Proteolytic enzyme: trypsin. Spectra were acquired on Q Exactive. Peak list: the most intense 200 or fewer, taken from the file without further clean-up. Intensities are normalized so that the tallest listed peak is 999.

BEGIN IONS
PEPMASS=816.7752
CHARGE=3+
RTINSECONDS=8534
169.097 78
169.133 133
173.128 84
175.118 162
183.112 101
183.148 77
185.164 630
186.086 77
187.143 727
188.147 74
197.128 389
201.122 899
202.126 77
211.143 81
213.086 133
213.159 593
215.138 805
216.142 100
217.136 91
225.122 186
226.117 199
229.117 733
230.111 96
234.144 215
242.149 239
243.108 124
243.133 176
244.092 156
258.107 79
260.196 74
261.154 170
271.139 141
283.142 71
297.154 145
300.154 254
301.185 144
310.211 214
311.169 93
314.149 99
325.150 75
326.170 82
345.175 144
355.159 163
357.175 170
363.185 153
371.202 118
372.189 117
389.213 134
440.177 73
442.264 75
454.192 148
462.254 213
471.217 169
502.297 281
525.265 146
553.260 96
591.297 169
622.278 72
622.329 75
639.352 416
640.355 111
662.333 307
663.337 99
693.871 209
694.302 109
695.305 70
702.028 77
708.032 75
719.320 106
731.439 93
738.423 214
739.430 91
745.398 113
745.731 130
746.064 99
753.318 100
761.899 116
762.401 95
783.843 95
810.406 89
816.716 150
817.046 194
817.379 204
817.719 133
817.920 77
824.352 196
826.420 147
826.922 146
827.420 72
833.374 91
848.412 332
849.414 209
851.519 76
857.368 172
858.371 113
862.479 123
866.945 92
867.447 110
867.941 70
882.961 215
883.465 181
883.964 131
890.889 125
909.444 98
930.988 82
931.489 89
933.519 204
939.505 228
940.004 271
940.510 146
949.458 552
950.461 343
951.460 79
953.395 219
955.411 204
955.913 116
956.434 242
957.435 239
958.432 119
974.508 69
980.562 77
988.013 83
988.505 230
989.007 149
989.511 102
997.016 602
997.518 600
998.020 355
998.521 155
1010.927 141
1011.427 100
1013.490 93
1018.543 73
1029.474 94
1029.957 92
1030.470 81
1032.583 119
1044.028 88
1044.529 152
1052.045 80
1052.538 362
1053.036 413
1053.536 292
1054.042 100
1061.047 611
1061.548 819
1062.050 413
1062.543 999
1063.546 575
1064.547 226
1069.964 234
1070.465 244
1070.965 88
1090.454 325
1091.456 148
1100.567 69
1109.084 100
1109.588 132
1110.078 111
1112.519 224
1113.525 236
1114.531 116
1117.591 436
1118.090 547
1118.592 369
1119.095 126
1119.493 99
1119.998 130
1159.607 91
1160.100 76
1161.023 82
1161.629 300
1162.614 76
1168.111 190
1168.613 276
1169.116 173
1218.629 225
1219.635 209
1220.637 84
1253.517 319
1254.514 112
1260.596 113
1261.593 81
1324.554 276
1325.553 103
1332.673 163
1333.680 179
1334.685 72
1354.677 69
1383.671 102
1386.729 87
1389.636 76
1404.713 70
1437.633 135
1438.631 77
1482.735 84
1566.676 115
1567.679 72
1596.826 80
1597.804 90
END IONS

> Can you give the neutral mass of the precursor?
2447.304 Da, where the mass equals 3 times (m/z − 1.00728).

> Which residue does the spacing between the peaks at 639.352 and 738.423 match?
Peak-to-peak difference 99.071; matches valine (V), residue mass 99.068.

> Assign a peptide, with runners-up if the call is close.
LTIQDLIERQEEEIVHLQNK - 0.99

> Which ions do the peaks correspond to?
1062.543 y17²⁺ iso3, 1061.548 y17²⁺ iso1, 215.138 b2, 187.143 a2, 1061.047 y17²⁺, 997.016 y16²⁺, 997.518 y16²⁺ iso1, 1118.090 y18²⁺ iso1, 1117.591 y18²⁺, 639.352 y5, 1062.050 y17²⁺ iso2, 1053.036 y17-NH3²⁺ iso1, 197.128 b2-H2O, 1118.592 y18²⁺ iso2, 1052.538 y17-NH3²⁺, 998.020 y16²⁺ iso2, 1053.536 y17-NH3²⁺ iso2, 502.297 y4, 1168.613 y19²⁺ iso1, 940.004 y15²⁺ iso1, 988.505 y16-NH3²⁺, 939.505 y15²⁺, 882.961 y14²⁺, 738.423 y6, 310.211 b3-H2O, 1168.111 y19²⁺, 883.465 y14²⁺ iso1, 1169.116 y19²⁺ iso2, 261.154 y2, 357.175 int(IQD), 998.521 y16²⁺ iso3, 989.007 y16-NH3²⁺ iso1, 826.420 y13²⁺, 826.922 y13²⁺ iso1, 940.510 y15²⁺ iso2, 389.213 y3, 1109.588 y18-NH3²⁺ iso1, 883.964 y14²⁺ iso2, 745.731 y18³⁺ iso1, 1119.095 y18²⁺ iso3, 371.202 y3-H2O, 372.189 y3-NH3, 761.899 y12²⁺, 745.398 y18³⁺, 640.355 y5 iso1, 989.511 y16-NH3²⁺ iso2, 216.142 b2 iso1, 1109.084 y18-NH3²⁺, 1054.042 y17-NH3²⁺ iso3, 746.064 y18³⁺ iso2, 762.401 y12²⁺ iso1, 1159.607 y19-NH3²⁺, 739.430 y6 iso1, 1597.804 b13, 931.489 y15-NH3²⁺ iso1, 988.013 y16-H2O²⁺, 930.988 y15-NH3²⁺, 1052.045 y17-H2O²⁺, 1160.100 y19-NH3²⁺ iso1, 622.329 y5-NH3, 188.147 a2 iso1, 827.420 y13²⁺ iso2